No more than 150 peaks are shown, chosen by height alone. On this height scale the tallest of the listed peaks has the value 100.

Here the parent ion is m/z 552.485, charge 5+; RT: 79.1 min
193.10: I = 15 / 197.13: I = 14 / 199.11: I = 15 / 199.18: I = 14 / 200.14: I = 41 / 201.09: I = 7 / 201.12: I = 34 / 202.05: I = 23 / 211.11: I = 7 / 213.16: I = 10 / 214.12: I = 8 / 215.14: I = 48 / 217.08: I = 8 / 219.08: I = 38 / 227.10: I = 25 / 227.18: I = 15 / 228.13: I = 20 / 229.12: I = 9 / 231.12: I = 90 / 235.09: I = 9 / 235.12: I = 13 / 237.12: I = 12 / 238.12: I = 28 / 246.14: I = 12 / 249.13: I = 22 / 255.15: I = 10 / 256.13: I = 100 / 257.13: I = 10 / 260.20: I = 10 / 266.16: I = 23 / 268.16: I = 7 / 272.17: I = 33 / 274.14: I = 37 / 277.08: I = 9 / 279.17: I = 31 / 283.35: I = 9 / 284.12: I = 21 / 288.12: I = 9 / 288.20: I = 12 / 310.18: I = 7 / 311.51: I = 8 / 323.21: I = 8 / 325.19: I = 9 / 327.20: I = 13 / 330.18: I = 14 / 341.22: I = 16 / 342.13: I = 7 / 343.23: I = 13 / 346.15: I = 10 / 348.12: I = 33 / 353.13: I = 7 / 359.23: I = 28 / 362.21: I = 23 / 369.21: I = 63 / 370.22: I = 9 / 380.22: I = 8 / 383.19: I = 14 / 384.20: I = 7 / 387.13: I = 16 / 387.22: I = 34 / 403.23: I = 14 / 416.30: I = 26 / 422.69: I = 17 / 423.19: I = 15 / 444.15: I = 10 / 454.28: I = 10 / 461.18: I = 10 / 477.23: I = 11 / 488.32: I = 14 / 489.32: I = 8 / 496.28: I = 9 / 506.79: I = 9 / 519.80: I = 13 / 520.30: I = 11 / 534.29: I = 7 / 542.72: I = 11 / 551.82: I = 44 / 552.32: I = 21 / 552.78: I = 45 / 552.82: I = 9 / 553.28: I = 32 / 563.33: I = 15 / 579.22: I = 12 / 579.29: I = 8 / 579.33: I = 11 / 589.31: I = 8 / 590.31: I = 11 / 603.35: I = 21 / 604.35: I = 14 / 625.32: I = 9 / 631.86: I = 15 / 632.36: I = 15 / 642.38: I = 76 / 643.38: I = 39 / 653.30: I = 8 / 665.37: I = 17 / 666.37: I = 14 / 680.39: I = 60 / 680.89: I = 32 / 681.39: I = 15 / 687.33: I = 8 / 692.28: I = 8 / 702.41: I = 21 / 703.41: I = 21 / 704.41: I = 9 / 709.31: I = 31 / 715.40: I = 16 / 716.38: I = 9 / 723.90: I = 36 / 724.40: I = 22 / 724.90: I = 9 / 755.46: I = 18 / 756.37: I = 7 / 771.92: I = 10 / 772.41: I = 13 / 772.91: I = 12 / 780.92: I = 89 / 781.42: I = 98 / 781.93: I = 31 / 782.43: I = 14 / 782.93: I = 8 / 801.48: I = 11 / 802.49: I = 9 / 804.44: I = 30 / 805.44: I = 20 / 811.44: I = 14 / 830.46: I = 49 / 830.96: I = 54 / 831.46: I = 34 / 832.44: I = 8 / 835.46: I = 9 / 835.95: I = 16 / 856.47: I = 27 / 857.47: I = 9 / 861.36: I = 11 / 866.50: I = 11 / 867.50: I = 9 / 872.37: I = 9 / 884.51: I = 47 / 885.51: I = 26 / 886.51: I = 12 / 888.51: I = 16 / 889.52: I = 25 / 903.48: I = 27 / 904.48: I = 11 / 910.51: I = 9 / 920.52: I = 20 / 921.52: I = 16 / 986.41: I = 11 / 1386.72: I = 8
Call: KHPEC[+57.0215]GYNLVNSPHLRPAWVLDR
How sure: 99%
Other contenders: -
Monoisotopic mass: 2757.3922 Da
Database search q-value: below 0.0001
Protein: Glycogen debranching enzyme (agla, A0A8C4DB78)
Protein positions: 243-265
Stretches of unproven order: K1-H2, P3-G6, P17-V20, L21-R23
Ions assigned:
m/z 238.12: b4-NH3^2
m/z 249.13: b2-NH3
m/z 266.16: b2
m/z 327.20: int. NLV
m/z 346.15: b6-H2O^2
m/z 387.13: int. PEC[+57.0215]
m/z 403.23: y3
m/z 444.15: int. PEC[+57.0215]G
m/z 506.79: y8^2
m/z 563.33: y9^2
m/z 631.86: y10^2
m/z 632.36: y10^2 iso1
m/z 680.39: y11^2
m/z 680.89: y11^2 iso1
m/z 681.39: y11^2 iso2
m/z 692.28: b6-NH3
m/z 709.31: b6
m/z 715.40: y12-NH3^2
m/z 723.90: y12^2
m/z 724.40: y12^2 iso1
m/z 724.90: y12^2 iso2
m/z 771.92: y13-H2O^2
m/z 772.41: y13-NH3^2
m/z 772.91: y13-NH3^2 iso1
m/z 780.92: y13^2
m/z 781.42: y13^2 iso1
m/z 781.93: y13^2 iso2
m/z 782.43: y13^2 iso3
m/z 830.46: y14^2
m/z 830.96: y14^2 iso1
m/z 831.46: y14^2 iso2
m/z 856.47: y7
m/z 857.47: y7 iso1
m/z 872.37: b7
m/z 986.41: b8

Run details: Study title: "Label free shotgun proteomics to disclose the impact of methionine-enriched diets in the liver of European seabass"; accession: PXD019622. The sample analysed here came from Dicentrarchus labrax. The sample: material: liver; time: 85 days of feeding. The peptides result from digestion with trypsin. The peptides were measured on Q Exactive.